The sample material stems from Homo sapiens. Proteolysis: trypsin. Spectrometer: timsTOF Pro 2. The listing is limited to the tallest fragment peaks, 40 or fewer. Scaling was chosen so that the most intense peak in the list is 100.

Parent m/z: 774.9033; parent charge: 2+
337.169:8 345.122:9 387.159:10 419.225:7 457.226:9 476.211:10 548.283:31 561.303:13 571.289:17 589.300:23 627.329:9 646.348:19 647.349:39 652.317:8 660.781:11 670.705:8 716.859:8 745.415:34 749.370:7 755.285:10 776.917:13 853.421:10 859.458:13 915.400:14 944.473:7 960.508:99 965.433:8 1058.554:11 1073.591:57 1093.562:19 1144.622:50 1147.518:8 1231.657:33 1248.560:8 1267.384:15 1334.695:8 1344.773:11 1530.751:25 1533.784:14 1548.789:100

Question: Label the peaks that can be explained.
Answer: 419.225: y4 | 646.348: y6 | 745.415: y7 | 859.458: y8 | 960.508: y9 | 1073.591: y10 | 1144.622: y11 | 1231.657: y12 | 476.211: b5 | 589.300: b6 | 571.289: b6-H2O | 561.303: a6 | 1548.789: prec

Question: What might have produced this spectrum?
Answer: GM[Oxidation]LSAITNVVQNTGK
Confidence: confident, 99%